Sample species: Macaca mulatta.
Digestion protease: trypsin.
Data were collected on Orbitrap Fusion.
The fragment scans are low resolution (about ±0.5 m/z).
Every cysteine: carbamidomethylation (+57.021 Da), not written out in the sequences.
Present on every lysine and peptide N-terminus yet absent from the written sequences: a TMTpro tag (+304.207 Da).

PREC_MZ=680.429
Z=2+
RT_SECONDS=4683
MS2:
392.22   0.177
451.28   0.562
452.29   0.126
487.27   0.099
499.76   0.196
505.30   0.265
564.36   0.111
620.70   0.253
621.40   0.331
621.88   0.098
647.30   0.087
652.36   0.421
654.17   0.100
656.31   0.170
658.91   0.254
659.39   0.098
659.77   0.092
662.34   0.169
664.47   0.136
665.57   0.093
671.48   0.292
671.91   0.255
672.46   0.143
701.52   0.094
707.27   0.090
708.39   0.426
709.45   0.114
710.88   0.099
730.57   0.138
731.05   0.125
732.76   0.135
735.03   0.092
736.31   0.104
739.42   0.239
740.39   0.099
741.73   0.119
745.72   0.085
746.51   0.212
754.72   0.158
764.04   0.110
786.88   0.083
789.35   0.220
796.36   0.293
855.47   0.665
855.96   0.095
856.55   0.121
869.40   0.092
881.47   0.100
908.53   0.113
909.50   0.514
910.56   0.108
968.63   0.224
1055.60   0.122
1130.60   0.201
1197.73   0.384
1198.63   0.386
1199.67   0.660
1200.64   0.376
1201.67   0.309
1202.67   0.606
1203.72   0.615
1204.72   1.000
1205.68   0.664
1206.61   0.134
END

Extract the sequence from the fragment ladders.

A neutral mass of 1358.843 Da follows from the precursor at m/z 680.429 with charge 2+.

The y-ion series, read from the C-terminus, with a start of 19.018 (water plus a proton):
y1 451.28: +432.26 = K(+304.21)
y2 564.36: +113.08 = L/I
y3 621.40: +57.04 = G
y4 708.39: +86.99 = S
y5 855.47: +147.08 = F
y6 968.63: +113.16 = L/I
From the last y ion to the whole peptide (MH+): 391.22 = S with the terminal +304.21

The b-ion series, read from the N-terminus, with a start of 1.007 (one proton):
b1 392.22: +391.21 = S with the terminal +304.21
b2 505.30: +113.08 = L/I
b3 652.36: +147.06 = F
b4 739.42: +87.06 = S
b5 796.36: +56.94 = G
b6 909.50: +113.14 = L/I
(MH+ - H2O) less the final b ion: 432.34 = K(+304.21)

The matched peptide reads SIFSGIK and has a calculated mass of 1358.842 Da. Note that the steps do not separate L from I.

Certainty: highly likely
Fragment annotation: y5+ 855.47; y1+ 451.28; b6+ 909.50; y4+ 708.39; b3+ 652.36; y3+ 621.40; b5+ 796.36; p-H2O++ 671.48; b2+ 505.30; b4+ 739.42; y6+ 968.63; b1+ 392.22; y1+ isotope 452.29; y4+ isotope 709.45; y2+ 564.36; b6+ isotope 910.56; b2-H2O+ 487.27; b4+ isotope 740.39